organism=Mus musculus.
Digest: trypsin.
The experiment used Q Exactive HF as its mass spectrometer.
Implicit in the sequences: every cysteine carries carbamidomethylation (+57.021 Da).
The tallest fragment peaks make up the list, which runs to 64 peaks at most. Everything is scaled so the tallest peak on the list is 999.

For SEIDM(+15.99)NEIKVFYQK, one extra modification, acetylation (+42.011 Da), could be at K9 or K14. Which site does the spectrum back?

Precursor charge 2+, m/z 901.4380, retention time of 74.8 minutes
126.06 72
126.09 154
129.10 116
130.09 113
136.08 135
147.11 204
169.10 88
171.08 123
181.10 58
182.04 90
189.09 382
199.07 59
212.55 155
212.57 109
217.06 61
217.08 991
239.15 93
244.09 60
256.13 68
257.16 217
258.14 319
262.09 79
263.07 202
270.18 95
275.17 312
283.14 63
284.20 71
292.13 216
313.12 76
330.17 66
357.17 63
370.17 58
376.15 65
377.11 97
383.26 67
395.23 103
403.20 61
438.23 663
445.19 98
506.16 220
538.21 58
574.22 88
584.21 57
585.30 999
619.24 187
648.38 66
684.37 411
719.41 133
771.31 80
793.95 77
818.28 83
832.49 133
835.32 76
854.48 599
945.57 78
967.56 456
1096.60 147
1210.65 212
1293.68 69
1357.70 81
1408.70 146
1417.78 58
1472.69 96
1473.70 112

Ion evidence (y3 at 438.23, y4 at 585.30 and y5 at 684.37) fits K9, not K14. SEIDM(+15.99)NEIK(+42.01)VFYQK, with K9 as the site.

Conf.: very high, 99%
What each peak is:
- 147.11: y1
- 275.17: y2
- 438.23: y3
- 585.30: y4
- 684.37: y5
- 854.48: y6
- 967.56: y7
- 1096.60: y8
- 1210.65: y9
- 217.08: b2
- 330.17: b3
- 445.19: b4
- 835.32: b7
- 129.10: y1-H2O
- 130.09: y1-NH3
- 257.16: y2-H2O
- 258.14: y2-NH3
- 1293.68: y10-CH4SO
- 199.07: b2-H2O
- 574.22: b5-H2O
- 771.31: b7-CH4SO
- 818.28: b7-NH3
- 189.09: a2
- 244.09: internal NE
- 262.09: internal M(+15.99)N
- 263.07: internal DM(+15.99)
- 270.18: internal K(+42.01)V
- 284.20: internal IK(+42.01)
- 292.13: internal YQ
- 357.17: internal NEI
- 377.11: internal DM(+15.99)N
- 383.26: internal IK(+42.01)V
- 506.16: internal DM(+15.99)NE
- 126.09: imm(K(ac)-NH3)
- 136.08: imm(Y)